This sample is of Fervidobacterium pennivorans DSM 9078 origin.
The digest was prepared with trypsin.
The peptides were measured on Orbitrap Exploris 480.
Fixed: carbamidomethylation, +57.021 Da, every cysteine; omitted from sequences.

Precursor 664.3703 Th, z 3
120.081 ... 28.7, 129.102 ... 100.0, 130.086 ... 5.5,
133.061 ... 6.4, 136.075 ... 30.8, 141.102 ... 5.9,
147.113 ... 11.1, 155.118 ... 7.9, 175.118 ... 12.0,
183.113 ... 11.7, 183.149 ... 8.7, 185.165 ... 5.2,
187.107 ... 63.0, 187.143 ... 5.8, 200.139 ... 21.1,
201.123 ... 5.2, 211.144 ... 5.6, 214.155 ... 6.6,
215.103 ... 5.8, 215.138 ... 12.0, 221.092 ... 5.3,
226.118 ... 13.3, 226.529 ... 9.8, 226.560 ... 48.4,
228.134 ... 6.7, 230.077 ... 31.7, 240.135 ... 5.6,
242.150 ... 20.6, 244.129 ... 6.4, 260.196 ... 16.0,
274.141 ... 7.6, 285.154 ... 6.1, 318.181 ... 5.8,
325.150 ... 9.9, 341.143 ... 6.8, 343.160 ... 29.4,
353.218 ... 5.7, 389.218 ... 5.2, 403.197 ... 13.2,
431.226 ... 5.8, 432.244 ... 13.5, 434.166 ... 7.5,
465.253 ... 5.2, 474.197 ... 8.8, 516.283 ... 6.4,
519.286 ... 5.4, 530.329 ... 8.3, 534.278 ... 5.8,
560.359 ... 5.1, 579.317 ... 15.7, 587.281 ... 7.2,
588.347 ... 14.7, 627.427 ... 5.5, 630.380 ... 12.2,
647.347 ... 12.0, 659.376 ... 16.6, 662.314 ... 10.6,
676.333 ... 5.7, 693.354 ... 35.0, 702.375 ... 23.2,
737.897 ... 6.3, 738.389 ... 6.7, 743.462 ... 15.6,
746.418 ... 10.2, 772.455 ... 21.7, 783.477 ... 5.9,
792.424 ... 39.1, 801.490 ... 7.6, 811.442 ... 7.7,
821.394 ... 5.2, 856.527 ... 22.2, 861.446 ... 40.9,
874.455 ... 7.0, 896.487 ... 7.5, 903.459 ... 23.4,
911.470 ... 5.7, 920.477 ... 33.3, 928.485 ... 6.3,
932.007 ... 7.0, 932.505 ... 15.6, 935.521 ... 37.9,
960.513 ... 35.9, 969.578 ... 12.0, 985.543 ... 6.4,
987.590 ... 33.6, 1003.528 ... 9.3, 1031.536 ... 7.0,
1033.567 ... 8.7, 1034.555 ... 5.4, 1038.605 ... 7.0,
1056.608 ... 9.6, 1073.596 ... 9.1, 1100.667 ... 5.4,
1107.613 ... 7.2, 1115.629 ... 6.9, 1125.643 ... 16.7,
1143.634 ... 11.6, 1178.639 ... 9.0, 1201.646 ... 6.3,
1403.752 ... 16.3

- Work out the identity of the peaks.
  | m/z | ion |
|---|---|
| 175.118 | y1 +R |
| 530.329 | y4 +ELL |
| 659.376 | y5 +E |
| 772.455 | y6 +I |
| 935.521 | y7 +Y |
| 1178.639 | y9 +DK |
| 1403.752 | y11 +PQ |
| 702.375 | y11++ |
| 737.897 | y12++ +A |
| 811.442 | y13++ +F |
| 896.487 | y15++ +GL |
| 932.007 | y16++ +A |
| 200.139 | b2 +KA |
| 588.347 | b6 |
| 928.485 | b9 +PQD |
| 183.113 | b2-NH3 |
| 240.135 | b3-NH3 |
| 120.081 | b3-H2O++ |
| 353.218 | b4-NH3 |
| 911.470 | b9-NH3 |
| 1201.646 | b11-H2O |
| 242.150 | AGL internal |
| 318.181 | GLF internal |
| 341.143 | PQD internal |
| 389.218 | AGLF internal |
| 136.075 | imm Y |
| 932.505 | y16++ iso1 |

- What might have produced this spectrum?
  * KAGLFAPQDKYIEELLR - confident
Another precursor seems to contribute: AKYGVQVDVIQVNFGDIK, 3+, precursor 665.03. Ions: y1 147.113, y2 260.196, y4 432.244, y5 579.317, b6 647.347, y6 693.354, b7 746.418, y7 792.424, b8 861.446, y8 920.477, b9 960.513, y9 1033.567, b10 1073.596